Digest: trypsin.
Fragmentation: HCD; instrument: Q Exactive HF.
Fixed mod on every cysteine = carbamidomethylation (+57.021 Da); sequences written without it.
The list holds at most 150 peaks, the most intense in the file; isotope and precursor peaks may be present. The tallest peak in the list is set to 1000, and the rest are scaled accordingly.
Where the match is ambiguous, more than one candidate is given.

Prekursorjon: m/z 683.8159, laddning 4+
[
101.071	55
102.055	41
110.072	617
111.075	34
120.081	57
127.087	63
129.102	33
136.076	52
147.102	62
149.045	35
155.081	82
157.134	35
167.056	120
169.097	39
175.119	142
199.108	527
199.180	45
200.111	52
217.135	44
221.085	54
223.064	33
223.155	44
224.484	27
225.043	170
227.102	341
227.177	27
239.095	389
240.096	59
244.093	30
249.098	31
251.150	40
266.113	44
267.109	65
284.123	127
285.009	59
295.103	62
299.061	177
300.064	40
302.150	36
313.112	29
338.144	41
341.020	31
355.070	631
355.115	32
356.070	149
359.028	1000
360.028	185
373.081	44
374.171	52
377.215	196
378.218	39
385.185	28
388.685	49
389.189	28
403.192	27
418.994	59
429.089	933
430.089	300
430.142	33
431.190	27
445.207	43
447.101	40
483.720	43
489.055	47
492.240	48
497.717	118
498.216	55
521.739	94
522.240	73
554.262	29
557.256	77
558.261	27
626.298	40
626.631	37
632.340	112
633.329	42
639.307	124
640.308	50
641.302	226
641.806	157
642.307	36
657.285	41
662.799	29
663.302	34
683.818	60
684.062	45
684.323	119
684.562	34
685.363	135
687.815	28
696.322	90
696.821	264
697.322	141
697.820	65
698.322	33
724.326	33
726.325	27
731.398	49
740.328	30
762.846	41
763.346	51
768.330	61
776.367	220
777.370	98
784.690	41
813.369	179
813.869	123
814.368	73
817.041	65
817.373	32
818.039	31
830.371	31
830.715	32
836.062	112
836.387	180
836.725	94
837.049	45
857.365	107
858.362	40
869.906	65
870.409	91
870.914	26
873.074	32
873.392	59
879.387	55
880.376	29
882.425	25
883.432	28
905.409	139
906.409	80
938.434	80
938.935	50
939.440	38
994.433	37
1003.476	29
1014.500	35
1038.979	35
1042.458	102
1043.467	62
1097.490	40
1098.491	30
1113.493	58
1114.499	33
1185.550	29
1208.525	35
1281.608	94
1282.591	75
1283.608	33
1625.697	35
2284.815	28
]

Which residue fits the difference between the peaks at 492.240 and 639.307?
Gap 147.067: phenylalanine (F), residue mass 147.068.

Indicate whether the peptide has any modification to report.
No reportable modification.

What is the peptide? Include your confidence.
1. PEGPFEAEHITDQPAAHEHFDTTR (prob. 99%)

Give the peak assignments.
175.119  y1
377.215  y3
492.240  y4
639.307  y5
776.367  y6
388.685  y6^2+
905.409  y7
1042.458  y8
521.739  y8^2+
1113.493  y9
557.256  y9^2+
1281.608  y11
641.302  y11^2+
762.846  y13^2+
813.369  y14^2+
869.906  y15^2+
938.434  y16^2+
784.690  y20^3+
817.041  y21^3+
836.062  y22^3+
227.102  b2
284.123  b3
657.285  b6
857.365  b8
994.433  b9
497.717  b9^2+
554.262  b10^2+
726.325  b13^2+
696.322  y12-18^2+
696.821  y12-17^2+
266.113  b3-18
199.108  a2
127.087  internal GP-28
155.081  internal GP
169.097  internal PA
223.155  internal HI-28
244.093  internal DQ
249.098  internal EH-18
251.150  internal HI
267.109  internal EH
302.150  internal GPF
338.144  internal AEH
374.171  internal PFE
431.190  internal EGPF
445.207  internal PFEA
101.071  imm. Q
102.055  imm. E
110.072  imm. H
120.081  imm. F
111.075  imm. H 13C
200.111  a2 13C
378.218  y3 13C
389.189  y6^2+ 13C
498.216  b9^2+ 13C
522.240  y8^2+ 13C
640.308  y5 13C
641.806  y11^2+ 13C
642.307  y11^2+ 13C2
697.322  y12-17^2+ 13C
697.820  y12-17^2+ 13C2
698.322  y12-17^2+ 13C3
763.346  y13^2+ 13C
777.370  y6 13C
813.869  y14^2+ 13C
814.368  y14^2+ 13C2
817.373  y21^3+ 13C
858.362  b8 13C
870.409  y15^2+ 13C
870.914  y15^2+ 13C2
906.409  y7 13C
938.935  y16^2+ 13C
939.440  y16^2+ 13C2
1043.467  y8 13C
1114.499  y9 13C

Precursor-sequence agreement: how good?
Error in ppm: +3.0 (calculated m/z 683.8138).

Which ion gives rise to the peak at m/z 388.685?
m/z 388.685 is y6^2+: the last 6 residues (HFDTTR), charge 2+.